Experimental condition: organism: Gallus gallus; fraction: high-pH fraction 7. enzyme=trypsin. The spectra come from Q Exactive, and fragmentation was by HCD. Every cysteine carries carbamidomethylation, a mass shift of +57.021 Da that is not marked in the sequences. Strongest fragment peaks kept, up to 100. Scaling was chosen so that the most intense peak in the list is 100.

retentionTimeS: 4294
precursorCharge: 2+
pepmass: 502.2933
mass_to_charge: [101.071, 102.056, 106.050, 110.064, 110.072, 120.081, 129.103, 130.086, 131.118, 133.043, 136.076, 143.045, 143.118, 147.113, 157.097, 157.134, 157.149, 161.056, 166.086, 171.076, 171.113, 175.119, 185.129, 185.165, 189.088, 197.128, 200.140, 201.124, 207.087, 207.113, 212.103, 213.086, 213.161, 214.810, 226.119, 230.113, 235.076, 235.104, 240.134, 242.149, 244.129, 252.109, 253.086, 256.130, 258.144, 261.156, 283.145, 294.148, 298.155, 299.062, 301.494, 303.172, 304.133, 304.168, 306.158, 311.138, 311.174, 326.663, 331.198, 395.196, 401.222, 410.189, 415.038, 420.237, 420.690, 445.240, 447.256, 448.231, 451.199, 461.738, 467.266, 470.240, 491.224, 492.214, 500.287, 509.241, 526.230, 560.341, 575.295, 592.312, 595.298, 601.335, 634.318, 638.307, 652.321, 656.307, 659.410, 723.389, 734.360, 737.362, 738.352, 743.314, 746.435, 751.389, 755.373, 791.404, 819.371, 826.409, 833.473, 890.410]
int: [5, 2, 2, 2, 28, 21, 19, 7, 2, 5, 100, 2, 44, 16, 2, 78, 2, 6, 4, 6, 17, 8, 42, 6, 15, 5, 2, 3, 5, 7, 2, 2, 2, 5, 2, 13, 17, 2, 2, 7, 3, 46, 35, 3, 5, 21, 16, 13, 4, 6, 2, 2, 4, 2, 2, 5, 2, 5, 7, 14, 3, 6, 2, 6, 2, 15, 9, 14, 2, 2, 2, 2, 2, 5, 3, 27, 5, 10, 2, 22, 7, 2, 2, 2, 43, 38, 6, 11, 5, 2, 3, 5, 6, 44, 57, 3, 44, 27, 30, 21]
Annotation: 147.113 -> y1, 261.156 -> y2, 447.256 -> y4, 560.341 -> y5, 659.410 -> y6, 746.435 -> y7, 833.473 -> y8, 171.113 -> b2, 258.144 -> b3, 129.103 -> y1-H2O, 130.086 -> y1-NH3, 244.129 -> y2-NH3, 240.134 -> b3-H2O, 143.118 -> a2
Candidate: AVSSVLSVNK - 0.90
PTMs: none
Formula: C43H78N12O15
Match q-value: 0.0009